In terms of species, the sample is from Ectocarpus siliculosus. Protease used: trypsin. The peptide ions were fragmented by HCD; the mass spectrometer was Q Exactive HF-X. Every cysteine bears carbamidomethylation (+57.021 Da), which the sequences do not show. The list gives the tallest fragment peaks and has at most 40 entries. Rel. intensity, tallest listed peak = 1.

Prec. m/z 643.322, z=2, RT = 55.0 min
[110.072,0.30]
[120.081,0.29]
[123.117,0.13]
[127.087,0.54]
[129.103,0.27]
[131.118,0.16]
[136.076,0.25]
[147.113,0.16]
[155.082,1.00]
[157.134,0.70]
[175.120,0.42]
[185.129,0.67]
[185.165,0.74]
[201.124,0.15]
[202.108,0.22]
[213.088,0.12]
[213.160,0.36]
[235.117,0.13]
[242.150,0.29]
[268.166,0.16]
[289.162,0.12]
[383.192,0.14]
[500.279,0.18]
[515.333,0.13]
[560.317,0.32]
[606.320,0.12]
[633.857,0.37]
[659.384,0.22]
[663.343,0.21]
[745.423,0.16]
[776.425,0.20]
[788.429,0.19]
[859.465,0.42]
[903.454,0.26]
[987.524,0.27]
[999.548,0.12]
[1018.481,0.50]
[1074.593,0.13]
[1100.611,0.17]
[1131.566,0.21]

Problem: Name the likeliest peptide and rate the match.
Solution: GPLDDEVANSIR 0.99

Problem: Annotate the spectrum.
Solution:
155.082  b2
127.087  a2
1018.481  y9
175.120  y1
560.317  y5
903.454  y8
659.384  y6
1131.566  y10
788.429  y7
268.166  b3
383.192  b4